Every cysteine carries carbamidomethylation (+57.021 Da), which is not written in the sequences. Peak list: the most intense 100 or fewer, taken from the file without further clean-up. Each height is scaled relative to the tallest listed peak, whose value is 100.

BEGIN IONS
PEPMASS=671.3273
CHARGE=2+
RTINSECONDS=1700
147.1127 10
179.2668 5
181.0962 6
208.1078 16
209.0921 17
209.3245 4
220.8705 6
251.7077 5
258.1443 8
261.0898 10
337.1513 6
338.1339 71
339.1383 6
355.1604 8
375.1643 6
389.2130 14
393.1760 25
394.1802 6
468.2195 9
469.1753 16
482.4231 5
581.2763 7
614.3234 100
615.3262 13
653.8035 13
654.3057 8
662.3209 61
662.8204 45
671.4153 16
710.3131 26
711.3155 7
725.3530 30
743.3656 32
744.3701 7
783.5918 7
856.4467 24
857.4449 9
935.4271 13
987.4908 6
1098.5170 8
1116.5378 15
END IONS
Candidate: QPEMLEPQNQK
ID confidence: 99%
Modifications: none; Matched intensity: 84%; Order not shown by the fragments: Q1-P2, P7-Q8, N9-Q10
Peak assignments: y1 at 147.1127, b2-H2O at 208.1078, b2-NH3 at 209.0921, y2-NH3 at 258.1443, internal EM at 261.0898, b3-H2O at 337.1513, b3-NH3 at 338.1339, b3-NH3 isotope at 339.1383, b3 at 355.1604, y3 at 389.2130, internal PQNQ at 468.2195, b4-NH3 at 469.1753, b5-H2O at 581.2763, y5 at 614.3234, y5 isotope at 615.3262, precursor-H2O++ at 662.3209, precursor-H2O++ isotope at 662.8204, b6-H2O at 710.3131, b6-H2O isotope at 711.3155, y6-H2O at 725.3530, y6 at 743.3656, y6 isotope at 744.3701, y7 at 856.4467, y7 isotope at 857.4449, b8-H2O at 935.4271, y8 at 987.4908, y9-H2O at 1098.5170, y9 at 1116.5378

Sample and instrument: Sample conditions: organism: Escherichia phage; strain: phi315; material: CsCl-purified phage particles; shiga toxin gene: absent. Protein cleavage by trypsin. Instrument: Orbitrap Fusion Lumos, HCD.